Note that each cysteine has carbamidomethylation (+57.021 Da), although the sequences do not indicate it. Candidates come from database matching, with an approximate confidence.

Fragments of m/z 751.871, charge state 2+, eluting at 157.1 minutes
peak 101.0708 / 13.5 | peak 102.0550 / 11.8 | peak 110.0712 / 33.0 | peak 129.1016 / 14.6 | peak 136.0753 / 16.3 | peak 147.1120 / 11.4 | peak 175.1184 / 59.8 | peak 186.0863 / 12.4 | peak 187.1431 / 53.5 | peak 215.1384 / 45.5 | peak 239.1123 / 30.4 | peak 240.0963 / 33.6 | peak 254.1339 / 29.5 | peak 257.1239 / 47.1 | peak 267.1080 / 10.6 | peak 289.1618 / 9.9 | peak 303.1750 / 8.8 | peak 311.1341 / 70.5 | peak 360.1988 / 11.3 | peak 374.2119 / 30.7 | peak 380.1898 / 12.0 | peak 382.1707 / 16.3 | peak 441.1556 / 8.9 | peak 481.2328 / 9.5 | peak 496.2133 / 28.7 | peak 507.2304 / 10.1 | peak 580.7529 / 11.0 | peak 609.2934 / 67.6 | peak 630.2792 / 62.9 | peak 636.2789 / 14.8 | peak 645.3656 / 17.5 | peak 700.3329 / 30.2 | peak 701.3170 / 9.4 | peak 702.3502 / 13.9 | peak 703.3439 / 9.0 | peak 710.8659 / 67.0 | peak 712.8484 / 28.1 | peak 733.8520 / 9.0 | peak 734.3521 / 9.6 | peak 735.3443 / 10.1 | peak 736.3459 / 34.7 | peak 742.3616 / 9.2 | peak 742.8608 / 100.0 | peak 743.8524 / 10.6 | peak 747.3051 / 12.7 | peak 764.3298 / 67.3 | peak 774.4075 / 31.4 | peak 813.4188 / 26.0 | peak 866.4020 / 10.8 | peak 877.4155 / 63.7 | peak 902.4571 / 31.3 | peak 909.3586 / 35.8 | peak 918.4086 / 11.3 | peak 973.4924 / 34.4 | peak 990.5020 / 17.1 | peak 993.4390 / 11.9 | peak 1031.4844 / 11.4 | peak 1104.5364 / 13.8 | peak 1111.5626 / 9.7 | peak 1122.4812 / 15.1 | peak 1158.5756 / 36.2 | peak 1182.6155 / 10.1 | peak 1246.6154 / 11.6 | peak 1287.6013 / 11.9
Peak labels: 175.1184 (y1 +R), 303.1750 (y2 +Q), 360.1988 (y3 +G), 507.2304 (y4 +M[Oxidation]), 636.2789 (y5 +E), 764.3298 (y6 +Q), 877.4155 (y7 +I), 990.5020 (y8 +L), 1104.5364 (y9 +N), 1246.6154 (y11 +AA), 257.1239 (b2 +QQ), 700.3329 (y6-CH4SO), 747.3051 (y6-NH3), 813.4188 (y7-CH4SO), 973.4924 (y8-NH3), 1182.6155 (y11-CH4SO), 239.1123 (b2-H2O), 240.0963 (b2-NH3), 311.1341 (b3-NH3), 382.1707 (b4-NH3), 496.2133 (b5-NH3), 609.2934 (b6-NH3), 101.0708 (a1), 742.8608 (parent-H2O++), 186.0863 (internal-AN), 102.0550 (imm(E))
Potential peptides: {"QQAANLIQEM[Oxidation]GQR": "secure"}
Mods: oxidation on M10 | Monoisotopic mass: 1501.7307 Da | Intensity explained: 51% | Backbone bonds with an ion: 10 of 12 | Source protein: Cyclin-T2 (CCNT2, O60583) | Location: 38-50 | Precursor neutral mass: 1501.727 Da | Order taken from the database: none

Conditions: Organism of origin: Homo sapiens. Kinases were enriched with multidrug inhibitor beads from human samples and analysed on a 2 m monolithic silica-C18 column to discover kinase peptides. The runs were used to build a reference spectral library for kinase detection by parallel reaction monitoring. Kinase enrichment with multidrug inhibitor beads (MIB), tryptic digestion, LC-MS/MS on a 2 m monolithic silica-C18 column with a Q Exactive, data-dependent acquisition. The protease here was trypsin. Spectra were acquired by HCD fragmentation.